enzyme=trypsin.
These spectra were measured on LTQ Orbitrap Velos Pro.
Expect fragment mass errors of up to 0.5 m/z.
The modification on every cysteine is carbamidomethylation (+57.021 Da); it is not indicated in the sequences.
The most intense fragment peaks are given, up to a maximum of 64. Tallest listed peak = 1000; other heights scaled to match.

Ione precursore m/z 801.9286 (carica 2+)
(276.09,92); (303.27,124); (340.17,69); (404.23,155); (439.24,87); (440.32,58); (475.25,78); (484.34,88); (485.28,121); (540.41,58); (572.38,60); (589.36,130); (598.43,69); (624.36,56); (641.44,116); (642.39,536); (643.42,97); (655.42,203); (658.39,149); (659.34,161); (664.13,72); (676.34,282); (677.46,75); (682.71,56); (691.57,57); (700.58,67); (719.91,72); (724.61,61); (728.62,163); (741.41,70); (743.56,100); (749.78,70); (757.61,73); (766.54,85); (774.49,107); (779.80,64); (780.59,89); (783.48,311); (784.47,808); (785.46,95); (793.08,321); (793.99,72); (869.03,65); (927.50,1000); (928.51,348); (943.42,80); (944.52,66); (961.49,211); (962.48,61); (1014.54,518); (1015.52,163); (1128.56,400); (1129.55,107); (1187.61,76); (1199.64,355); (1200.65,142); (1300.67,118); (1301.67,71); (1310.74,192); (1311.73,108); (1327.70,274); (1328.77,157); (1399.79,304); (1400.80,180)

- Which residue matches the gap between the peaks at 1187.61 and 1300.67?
  The gap amounts to 113.06; the matching residue is leucine or isoleucine (L/I) at residue mass 113.08.

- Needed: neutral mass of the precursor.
  A neutral mass of 1601.843 Da follows from (m/z − 1.00728) × 2.

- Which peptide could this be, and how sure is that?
  FKQANSPSTPELVGK, probability 0.99

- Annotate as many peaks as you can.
  b2 276.09, y3 303.27, b3 404.23, b4 475.25, b5-NH3 572.38, b5 589.36, y6-H2O 624.36, y6 642.39, y6 iso1 643.42, y13-H2O^2 655.42, b6-H2O 658.39, b6-NH3 659.34, b6 676.34, b6 iso1 677.46, y14^2 728.62, y7 743.56, precursor-H2O^2 793.08, y9 927.50, y9 iso1 928.51, b9-H2O 943.42, b9 961.49, b9 iso1 962.48, y10 1014.54, y10 iso1 1015.52, y11 1128.56, y11 iso1 1129.55, b11 1187.61, y12 1199.64, y12 iso1 1200.65, b12 1300.67, b12 iso1 1301.67, y13-NH3 1310.74, y13-NH3 iso1 1311.73, y13 1327.70, y13 iso1 1328.77, b13 1399.79, b13 iso1 1400.80

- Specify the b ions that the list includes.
  b2, b3, b4, b5, b6, b9, b11, b12 and b13.

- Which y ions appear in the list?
  y3, y6, y7, y9, y10, y11, y12, y13 and y14.

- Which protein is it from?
  Serine/threonine-protein kinase PknB (pknB, P9WI81), residues 452 to 466.

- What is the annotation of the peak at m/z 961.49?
  m/z 961.49 = b9; the first 9 residues (FKQANSPST), charge 1+.